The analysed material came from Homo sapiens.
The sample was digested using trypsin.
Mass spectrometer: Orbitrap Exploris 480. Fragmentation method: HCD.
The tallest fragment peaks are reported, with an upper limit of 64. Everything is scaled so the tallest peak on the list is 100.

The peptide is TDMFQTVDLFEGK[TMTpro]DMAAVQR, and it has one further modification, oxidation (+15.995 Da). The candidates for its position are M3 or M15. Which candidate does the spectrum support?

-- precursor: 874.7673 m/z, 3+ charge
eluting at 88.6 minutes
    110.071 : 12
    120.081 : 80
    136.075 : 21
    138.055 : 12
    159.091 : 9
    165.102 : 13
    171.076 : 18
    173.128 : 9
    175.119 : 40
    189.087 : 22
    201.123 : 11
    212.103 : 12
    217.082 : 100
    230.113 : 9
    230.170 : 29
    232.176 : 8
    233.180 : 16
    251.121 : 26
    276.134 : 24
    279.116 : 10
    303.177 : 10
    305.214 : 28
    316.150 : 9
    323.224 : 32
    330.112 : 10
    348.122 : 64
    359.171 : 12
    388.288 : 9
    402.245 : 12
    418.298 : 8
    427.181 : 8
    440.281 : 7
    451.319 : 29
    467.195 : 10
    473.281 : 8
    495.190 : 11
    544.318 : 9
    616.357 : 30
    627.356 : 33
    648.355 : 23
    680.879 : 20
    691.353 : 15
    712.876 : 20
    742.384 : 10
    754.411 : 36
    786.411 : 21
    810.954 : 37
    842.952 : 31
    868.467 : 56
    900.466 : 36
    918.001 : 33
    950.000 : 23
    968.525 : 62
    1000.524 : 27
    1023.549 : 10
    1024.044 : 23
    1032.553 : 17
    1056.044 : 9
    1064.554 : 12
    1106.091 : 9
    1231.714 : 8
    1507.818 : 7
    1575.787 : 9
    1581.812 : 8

The site is M15, that is, TDMFQTVDLFEGK[TMTpro]DM[Oxidation]AAVQR. b3 at 348.122, y12(2+) at 842.952 and y13(2+) at 900.466 can be explained by M15 but not by M3.

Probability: 0.99
What each peak is: 175.12 = y1 | 303.18 = y2 | 402.25 = y3 | 473.28 = y4 | 544.32 = y5 | 691.35 = y6 | 648.36 = y9(2+) | 712.88 = y10(2+) | 786.41 = y11(2+) | 842.95 = y12(2+) | 900.47 = y13(2+) | 950.00 = y14(2+) | 1000.52 = y15(2+) | 1064.55 = y16(2+) | 217.08 = b2 | 348.12 = b3 | 495.19 = b4 | 627.36 = y6-64 | 742.38 = y7-64 | 1231.71 = y9-64 | 616.36 = y9-64(2+) | 680.88 = y10-64(2+) | 1507.82 = y11-64 | 754.41 = y11-64(2+) | 810.95 = y12-64(2+) | 868.47 = y13-64(2+) | 918.00 = y14-64(2+) | 968.53 = y15-64(2+) | 1032.55 = y16-64(2+) | 1056.04 = y16-17(2+) | 330.11 = b3-18 | 189.09 = a2 | 467.20 = a4 | 173.13 = int. TV-28 | 201.12 = int. TV | 212.10 = int. QT-18 | 230.11 = int. QT | 251.12 = int. MF-28 | 276.13 = int. FQ | 279.12 = int. MF | 316.15 = int. TVD | 120.08 = Imm-F | 305.21 = whole tag